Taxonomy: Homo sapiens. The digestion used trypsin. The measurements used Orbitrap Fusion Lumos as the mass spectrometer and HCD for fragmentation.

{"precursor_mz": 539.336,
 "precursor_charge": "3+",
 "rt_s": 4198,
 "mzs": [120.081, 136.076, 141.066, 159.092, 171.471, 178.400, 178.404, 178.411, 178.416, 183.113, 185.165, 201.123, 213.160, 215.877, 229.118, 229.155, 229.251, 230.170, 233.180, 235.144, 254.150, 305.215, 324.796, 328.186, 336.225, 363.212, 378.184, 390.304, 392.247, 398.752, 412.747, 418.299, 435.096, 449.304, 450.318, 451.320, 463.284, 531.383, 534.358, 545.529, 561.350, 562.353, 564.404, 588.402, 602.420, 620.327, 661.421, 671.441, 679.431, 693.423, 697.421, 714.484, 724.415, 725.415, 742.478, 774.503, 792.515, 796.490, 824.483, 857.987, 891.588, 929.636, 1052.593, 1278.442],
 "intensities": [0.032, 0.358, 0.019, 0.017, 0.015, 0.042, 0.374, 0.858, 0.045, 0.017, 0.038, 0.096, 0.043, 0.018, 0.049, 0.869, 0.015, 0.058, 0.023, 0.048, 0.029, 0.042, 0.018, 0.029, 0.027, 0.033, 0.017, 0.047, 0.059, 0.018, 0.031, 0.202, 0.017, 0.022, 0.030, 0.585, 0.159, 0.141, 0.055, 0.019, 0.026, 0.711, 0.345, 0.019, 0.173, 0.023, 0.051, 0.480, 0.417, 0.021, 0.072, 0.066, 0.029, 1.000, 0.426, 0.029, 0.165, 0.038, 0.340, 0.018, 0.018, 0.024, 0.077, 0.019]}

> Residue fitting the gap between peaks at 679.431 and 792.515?
Gap: 113.084 | Match: leucine or isoleucine (L/I) | Residue mass: 113.084

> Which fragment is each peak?
b4 at 725.42; b3 at 562.35; y1 at 451.32; y3 at 679.43; immonium Y at 136.08; y2 at 564.40; b5 at 824.48; y4 at 792.52; b2 at 463.28; int. LD-CO at 201.12; b7 at 1052.59; a4 at 697.42; b1 at 392.25; a3 at 534.36; y3-H2O at 661.42; int. LD at 229.12; int. VL at 213.16; whole tag at 305.22; a5 at 796.49; int. VL-CO at 185.17; y4-H2O at 774.50; int. VLD at 328.19; y5 at 891.59

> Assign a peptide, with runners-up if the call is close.
[+304.2071]-SAVYVLDLK[+304.2071], confident, 99%

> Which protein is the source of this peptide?
AP-1 complex subunit mu-1 (AP1M1, Q9BXS5), residues 4 to 12.

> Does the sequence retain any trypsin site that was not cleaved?
No missed sites.